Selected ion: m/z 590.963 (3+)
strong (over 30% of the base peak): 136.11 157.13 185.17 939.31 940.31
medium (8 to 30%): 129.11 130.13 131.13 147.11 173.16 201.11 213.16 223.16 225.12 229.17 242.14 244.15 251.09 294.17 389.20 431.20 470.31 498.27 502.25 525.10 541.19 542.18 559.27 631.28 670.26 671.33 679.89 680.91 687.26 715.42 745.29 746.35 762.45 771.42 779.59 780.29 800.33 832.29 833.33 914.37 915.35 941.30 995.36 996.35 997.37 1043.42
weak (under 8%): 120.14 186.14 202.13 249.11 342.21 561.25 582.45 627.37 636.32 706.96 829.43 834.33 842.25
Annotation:
- imm F, 120.14
- y1-H2O+, 129.11
- y1+, 147.11
- a2+, 185.17
- b2+, 213.16
- y2+, 294.17
- b3+, 342.21
- y3+, 431.20
- y4+, 559.27
- y10-H2O++, 627.37
- y10++, 636.32
- y11++, 679.89
- y5+, 687.26
- y12++, 715.42
- y6+, 800.33
- y14++, 829.43
- y7+, 914.37
- y7+ iso1, 915.35
- y8+, 1043.42
Best hit: IVEASNNENLQQHFK (almost certain, 99%)
Molecular formula: C76H119N23O26
Matched intensity: 32%
Bonds covered: 13 of 14
Measured neutral mass: 1769.867 Da
Order not fixed by the main ion series: none

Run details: The study covers Drosophila melanogaster and Homo sapiens. Recorded for this sample: strain: S2. The proteins were cleaved with trypsin. Measured on Orbitrap Fusion. Fragment masses are of low resolution, good to about 0.5 m/z.